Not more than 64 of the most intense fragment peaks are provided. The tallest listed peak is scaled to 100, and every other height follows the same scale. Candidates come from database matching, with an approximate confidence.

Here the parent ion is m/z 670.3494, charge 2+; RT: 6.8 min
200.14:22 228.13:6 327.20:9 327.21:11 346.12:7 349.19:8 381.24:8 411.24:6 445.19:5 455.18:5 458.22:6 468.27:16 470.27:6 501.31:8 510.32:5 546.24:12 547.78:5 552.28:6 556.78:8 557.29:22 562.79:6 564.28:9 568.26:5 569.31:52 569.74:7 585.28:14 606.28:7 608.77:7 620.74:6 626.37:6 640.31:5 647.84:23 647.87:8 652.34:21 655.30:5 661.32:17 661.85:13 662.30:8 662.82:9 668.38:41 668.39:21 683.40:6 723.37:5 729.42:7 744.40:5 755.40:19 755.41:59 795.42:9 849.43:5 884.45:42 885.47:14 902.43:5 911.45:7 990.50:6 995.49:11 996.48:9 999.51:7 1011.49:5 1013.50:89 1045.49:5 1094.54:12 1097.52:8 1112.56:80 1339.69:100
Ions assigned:
| m/z | ion |
|---|---|
| 411.24 | y3+ |
| 468.27 | y4+ |
| 569.31 | y5+ |
| 668.39 | y6+ |
| 755.41 | y7+ |
| 884.45 | y8+ |
| 1013.50 | y9+ |
| 1112.56 | y10+ |
| 556.78 | y10++ |
| 228.13 | b2+ |
| 327.21 | b3+ |
| 585.28 | b5+ |
| 552.28 | y5-NH3+ |
| 995.49 | y9-H2O+ |
| 996.48 | y9-NH3+ |
| 1094.54 | y10-H2O+ |
| 547.78 | y10-H2O++ |
| 911.45 | b9-H2O+ |
| 200.14 | a2+ |
| 557.29 | a5+ |
| 661.85 | p-NH3++ |
| 1339.69 | p+ |
| 346.12 | internal-EES |
| 445.19 | internal-VEES |
Rank 1: [Carbamidomethyl]-GIVEESVTGVHR, 65%
Neutral mass: 1338.684 Da

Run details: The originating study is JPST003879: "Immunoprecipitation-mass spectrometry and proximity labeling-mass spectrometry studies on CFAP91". Origin (species): Mus musculus. enzyme=trypsin.